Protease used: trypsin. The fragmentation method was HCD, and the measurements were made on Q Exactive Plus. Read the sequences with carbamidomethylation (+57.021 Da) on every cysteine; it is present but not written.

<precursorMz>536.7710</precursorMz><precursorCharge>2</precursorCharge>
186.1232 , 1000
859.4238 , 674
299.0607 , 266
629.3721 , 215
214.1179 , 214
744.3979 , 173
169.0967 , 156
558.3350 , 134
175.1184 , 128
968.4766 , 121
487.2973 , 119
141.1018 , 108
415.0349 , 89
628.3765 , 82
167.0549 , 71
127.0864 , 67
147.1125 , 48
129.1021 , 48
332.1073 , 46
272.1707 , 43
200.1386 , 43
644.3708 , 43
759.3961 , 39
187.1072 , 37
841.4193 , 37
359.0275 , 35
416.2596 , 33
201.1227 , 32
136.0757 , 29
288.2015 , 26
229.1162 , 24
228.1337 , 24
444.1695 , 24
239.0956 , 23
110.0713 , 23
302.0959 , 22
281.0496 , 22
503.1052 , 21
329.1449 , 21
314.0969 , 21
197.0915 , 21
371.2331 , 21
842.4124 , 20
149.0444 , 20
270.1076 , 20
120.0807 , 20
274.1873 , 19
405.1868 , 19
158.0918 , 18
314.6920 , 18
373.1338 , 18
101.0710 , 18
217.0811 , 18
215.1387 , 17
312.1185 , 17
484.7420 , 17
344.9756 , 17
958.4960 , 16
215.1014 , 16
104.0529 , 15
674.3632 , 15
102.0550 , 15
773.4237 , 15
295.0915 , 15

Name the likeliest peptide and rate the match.
1. NVDDAAAQLR | firm, 99%

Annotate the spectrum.
immonium Q = 101.0710; y1-17 = 158.0918; y1 = 175.1184; a2 = 186.1232; internal VD-28 = 187.1072; b2-17 = 197.0915; b2 = 214.1179; internal VD = 215.1014; y2 = 288.2015; internal DDA = 302.0959; b3-17 = 312.1185; b3 = 329.1449; internal DDAA = 373.1338; y3 = 416.2596; b4 = 444.1695; y4 = 487.2973; y5 = 558.3350; y6 = 629.3721; y7 = 744.3979; y8-18 = 841.4193; y8 = 859.4238; y9 = 958.4960

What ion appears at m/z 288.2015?
The peak at m/z 288.2015 is y2: the last 2 residues (LR), charge 1+.

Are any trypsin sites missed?
None present.

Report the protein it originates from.
Tropinone reductase-like 3 (Mp_5g06500, A0AAF6BFL1), residues 48 to 57 (other genes whose proteins hold it: 1).

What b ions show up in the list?
b2, b3 and b4.